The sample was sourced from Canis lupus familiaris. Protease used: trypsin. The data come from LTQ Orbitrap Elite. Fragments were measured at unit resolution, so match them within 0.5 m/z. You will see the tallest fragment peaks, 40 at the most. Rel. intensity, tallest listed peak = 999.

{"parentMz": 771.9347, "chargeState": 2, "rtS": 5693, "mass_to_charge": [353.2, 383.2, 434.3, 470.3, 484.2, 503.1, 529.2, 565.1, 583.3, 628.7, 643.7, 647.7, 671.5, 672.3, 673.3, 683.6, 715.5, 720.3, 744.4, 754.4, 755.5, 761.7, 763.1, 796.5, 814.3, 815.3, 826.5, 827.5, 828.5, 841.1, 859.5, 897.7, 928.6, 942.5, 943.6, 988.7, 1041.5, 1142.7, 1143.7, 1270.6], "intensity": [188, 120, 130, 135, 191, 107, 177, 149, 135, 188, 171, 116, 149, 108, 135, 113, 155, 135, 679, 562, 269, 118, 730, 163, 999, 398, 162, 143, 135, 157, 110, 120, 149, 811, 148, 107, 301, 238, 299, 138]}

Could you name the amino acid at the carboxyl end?
It is lysine (K).

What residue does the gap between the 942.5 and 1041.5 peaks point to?
Gap: 99.0 | Match: valine (V) | Residue mass: 99.1

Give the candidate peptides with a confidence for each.
LSSITVKPC[+57.0215]PEAIK
Certainty: very strong

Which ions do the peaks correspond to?
b4-H2O (383.2), b5-H2O (484.2), b6-H2O (583.3), y13²⁺ (715.5), prec-H2O²⁺ (763.1), y7 (814.3), y7 isotope (815.3), b8 (826.5), y8 (942.5), y8 isotope (943.6), y9 (1041.5), y10 (1142.7)

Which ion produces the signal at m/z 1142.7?
The ion y10 gives the peak at m/z 1142.7; it corresponds to the last 10 residues (TVKPCPEAIK), charge 1+.

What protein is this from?
Tetraspanin (CD9, A0A8C0TCZ9), residues 195 to 208.

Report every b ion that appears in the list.
b8.

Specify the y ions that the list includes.
y7, y8, y9, y10 and y13.